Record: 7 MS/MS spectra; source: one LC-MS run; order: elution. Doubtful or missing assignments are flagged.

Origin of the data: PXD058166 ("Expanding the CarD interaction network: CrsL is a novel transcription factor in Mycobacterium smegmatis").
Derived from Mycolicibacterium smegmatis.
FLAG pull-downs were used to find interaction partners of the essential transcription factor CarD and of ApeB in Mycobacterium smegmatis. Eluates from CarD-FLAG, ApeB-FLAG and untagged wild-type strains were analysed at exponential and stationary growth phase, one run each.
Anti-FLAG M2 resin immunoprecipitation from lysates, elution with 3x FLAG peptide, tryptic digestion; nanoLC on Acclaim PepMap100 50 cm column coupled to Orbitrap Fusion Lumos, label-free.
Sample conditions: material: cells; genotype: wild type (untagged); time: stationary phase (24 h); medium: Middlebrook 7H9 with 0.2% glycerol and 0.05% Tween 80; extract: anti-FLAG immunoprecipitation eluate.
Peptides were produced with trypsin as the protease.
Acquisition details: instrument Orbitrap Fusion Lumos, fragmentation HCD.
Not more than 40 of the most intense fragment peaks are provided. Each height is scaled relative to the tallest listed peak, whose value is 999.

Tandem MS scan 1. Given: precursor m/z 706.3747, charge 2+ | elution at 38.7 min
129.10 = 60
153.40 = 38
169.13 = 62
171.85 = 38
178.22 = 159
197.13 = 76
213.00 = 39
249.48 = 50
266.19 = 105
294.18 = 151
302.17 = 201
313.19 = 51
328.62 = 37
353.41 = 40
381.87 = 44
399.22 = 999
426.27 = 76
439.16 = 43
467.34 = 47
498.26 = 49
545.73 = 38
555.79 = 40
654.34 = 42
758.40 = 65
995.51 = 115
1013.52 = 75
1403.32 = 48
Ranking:
- LGAALSTGSPSAPPVS - fairly confident, 90%
Chemical formula: C61H102N16O22
Precursor error: -0.4 ppm
Share of listed intensity explained: 69%
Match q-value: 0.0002
Neutral mass: 1410.735 Da
Identified fragments: 302.17 -> y3+ | 399.22 -> y4+ | 654.34 -> y7+ | 313.19 -> b4+ | 426.27 -> b5+ | 758.40 -> b9+ | 1013.52 -> b12+ | 995.51 -> b12-H2O+ | 169.13 -> int(PV-CO) | 197.13 -> int(PV) | 294.18 -> int(PPV)

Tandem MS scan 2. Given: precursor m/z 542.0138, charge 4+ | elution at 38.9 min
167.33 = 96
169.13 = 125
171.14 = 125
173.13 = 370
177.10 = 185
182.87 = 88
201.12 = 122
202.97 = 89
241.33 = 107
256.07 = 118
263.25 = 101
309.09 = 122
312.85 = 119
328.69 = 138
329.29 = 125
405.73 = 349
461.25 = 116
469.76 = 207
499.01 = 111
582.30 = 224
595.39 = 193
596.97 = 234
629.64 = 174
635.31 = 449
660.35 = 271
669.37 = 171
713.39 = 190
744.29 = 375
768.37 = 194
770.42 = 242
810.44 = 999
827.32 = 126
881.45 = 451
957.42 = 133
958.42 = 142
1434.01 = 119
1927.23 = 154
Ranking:
- GGFDGQHFAAMVHPGPVDVAR - fairly confident, 90%
Chemical formula: C96H141N29O27S
Precursor error: -0.5 ppm
Share of listed intensity explained: 34%
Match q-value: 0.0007
Neutral mass: 2164.026 Da
Identified fragments: 328.69 -> y6++ | 713.39 -> y7+ | 810.44 -> y8+ | 405.73 -> y8++ | 660.35 -> y13++ | 596.97 -> y17+++ | 635.31 -> y18+++

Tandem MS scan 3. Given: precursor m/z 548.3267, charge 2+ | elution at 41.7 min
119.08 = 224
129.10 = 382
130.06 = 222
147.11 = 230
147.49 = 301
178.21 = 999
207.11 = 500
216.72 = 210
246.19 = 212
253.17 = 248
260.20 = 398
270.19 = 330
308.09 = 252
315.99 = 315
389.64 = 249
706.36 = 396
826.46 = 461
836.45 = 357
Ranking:
- IRPPWWLK - fairly confident, 90%
Chemical formula: C56H82N14O9
Precursor error: -0.1 ppm
Share of listed intensity explained: 38%
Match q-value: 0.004
Neutral mass: 1094.639 Da
Identified fragments: 147.11 -> y1+ | 260.20 -> y2+ | 826.46 -> y6+ | 270.19 -> b2+ | 836.45 -> b6+ | 129.10 -> y1-H2O+ | 253.17 -> b2-NH3+

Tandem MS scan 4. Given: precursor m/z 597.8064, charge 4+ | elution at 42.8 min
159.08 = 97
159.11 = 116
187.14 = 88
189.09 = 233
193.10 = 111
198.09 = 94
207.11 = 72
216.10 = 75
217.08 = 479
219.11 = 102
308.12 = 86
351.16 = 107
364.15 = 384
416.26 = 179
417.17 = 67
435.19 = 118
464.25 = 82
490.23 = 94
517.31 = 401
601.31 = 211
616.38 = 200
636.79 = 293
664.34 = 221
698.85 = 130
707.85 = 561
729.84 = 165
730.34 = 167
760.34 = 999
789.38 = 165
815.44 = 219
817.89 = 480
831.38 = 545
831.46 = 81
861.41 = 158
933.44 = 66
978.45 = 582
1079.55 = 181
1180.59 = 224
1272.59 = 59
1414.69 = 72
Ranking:
- SVPVHVNSHEADWVSQVTGIAR - fairly confident, 90%
Chemical formula: C104H162N32O33
Precursor error: -0.7 ppm
Share of listed intensity explained: 26%
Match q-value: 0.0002
Neutral mass: 2387.196 Da
Identified fragments: 416.26 -> y4+ | 517.31 -> y5+ | 616.38 -> y6+ | 831.46 -> y8+ | 1272.59 -> b12+ | 636.79 -> b12++ | 729.84 -> b13++ | 1414.69 -> y13-NH3+ | 707.85 -> y13-NH3++ | 159.11 -> a2+ | 730.34 -> b13++ isotope
Looks chimeric with: SEFAYGSFMR, charge 2, m/z 597.77; its peaks: 217.08 -> b2+ | 364.15 -> b3+ | 435.19 -> b4+ | 760.34 -> y6+ | 831.38 -> y7+ | 978.45 -> y8+

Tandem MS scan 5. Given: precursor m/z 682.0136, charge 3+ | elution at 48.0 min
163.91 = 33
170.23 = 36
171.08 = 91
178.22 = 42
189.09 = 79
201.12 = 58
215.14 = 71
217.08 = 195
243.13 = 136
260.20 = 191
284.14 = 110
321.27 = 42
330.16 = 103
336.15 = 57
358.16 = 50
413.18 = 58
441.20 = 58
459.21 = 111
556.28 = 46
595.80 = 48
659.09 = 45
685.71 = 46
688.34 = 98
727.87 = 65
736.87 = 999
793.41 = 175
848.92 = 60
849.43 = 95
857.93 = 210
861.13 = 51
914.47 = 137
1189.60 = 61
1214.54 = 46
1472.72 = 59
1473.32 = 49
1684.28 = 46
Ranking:
- TDIELPWEQTNKVDDLK - fairly confident, 90%
Chemical formula: C90H142N22O32
Precursor error: +1.4 ppm
Share of listed intensity explained: 81%
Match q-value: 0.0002
Neutral mass: 2043.019 Da
Identified fragments: 260.20 -> y2+ | 1189.60 -> y10+ | 688.34 -> y11++ | 1472.72 -> y12+ | 736.87 -> y12++ | 793.41 -> y13++ | 857.93 -> y14++ | 914.47 -> y15++ | 217.08 -> b2+ | 330.16 -> b3+ | 459.21 -> b4+ | 727.87 -> y12-H2O++ | 848.92 -> y14-H2O++ | 441.20 -> b4-H2O+ | 189.09 -> a2+ | 215.14 -> int(IE-CO) | 243.13 -> int(IE) | 284.14 -> int(PW) | 358.16 -> int(DIE) | 413.18 -> int(PWE) | 849.43 -> y14-H2O++ isotope

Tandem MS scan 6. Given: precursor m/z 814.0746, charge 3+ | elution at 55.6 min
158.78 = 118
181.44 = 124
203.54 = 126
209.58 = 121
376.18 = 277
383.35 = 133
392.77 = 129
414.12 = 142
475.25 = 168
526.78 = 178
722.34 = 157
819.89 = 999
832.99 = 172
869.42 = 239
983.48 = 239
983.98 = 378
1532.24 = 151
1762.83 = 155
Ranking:
- [+42.0106]-SVFVDIVPGSETDSPRPAAPSNR - tentative, 60%
- something else - tentative, 40%
Neutral mass: 2439.202 Da
Identified fragments: 526.78 -> y10++ | 819.89 -> y16++ | 869.42 -> y17++ | 983.48 -> y19++ | 376.18 -> b3+ | 475.25 -> b4+ | 983.98 -> y19++ isotope

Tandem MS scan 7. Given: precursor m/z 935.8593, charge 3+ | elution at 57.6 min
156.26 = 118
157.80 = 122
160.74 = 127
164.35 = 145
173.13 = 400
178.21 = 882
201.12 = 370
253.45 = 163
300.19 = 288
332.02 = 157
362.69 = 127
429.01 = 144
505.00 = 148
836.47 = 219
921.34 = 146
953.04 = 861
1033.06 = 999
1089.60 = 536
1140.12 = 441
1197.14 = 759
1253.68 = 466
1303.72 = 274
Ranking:
- SLVLNTLC[+57.0215]PHLARPVPFIYPLQTR - fairly confident, 90%
Chemical formula: C130H209N35O32S
Precursor error: +1.3 ppm
Share of listed intensity explained: 68%
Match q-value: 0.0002
Neutral mass: 2804.556 Da
Identified fragments: 953.04 -> y16++ | 1033.06 -> y17++ | 1089.60 -> y18++ | 1140.12 -> y19++ | 1197.14 -> y20++ | 1253.68 -> y21++ | 201.12 -> b2+ | 300.19 -> b3+ | 836.47 -> b15++ | 173.13 -> a2+